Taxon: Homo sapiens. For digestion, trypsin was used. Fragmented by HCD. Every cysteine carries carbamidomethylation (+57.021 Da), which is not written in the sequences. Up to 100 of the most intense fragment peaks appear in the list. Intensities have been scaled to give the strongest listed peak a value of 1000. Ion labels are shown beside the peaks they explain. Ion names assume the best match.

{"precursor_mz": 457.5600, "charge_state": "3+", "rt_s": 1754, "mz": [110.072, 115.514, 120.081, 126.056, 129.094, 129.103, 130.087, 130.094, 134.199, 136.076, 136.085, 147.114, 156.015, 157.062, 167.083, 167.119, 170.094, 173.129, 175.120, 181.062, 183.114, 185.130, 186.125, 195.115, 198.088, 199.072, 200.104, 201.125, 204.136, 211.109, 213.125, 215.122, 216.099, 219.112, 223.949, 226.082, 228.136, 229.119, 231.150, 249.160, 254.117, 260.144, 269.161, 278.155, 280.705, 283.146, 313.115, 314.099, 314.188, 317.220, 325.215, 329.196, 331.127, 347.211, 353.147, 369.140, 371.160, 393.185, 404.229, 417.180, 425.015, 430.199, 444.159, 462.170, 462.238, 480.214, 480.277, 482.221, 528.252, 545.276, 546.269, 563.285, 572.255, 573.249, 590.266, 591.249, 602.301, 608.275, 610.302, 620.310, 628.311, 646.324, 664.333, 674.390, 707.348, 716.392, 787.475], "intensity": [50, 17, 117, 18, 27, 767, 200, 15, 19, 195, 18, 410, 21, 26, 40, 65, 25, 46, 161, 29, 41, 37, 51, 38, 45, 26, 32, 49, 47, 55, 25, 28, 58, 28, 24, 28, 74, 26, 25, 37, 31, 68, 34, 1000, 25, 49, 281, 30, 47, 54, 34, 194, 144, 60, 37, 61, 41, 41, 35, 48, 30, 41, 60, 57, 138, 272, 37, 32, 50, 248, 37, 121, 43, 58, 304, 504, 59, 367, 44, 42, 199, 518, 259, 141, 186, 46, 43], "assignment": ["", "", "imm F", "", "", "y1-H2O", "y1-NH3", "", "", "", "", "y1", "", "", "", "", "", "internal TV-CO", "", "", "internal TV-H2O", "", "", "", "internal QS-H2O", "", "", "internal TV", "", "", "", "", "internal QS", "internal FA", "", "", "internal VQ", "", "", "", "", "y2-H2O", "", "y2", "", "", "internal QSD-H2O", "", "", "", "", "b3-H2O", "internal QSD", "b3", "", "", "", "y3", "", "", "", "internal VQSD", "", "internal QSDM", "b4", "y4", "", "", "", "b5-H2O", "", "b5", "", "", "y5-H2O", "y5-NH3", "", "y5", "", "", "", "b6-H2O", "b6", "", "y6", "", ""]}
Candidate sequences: {"KFADTTVQSDMK": "99%"}
Molecular formula: C58H95N15O21S | Cleavages seen: 9 of 11 | Neutral mass: 1369.658 Da | Residues whose order the peaks leave open: K1-A3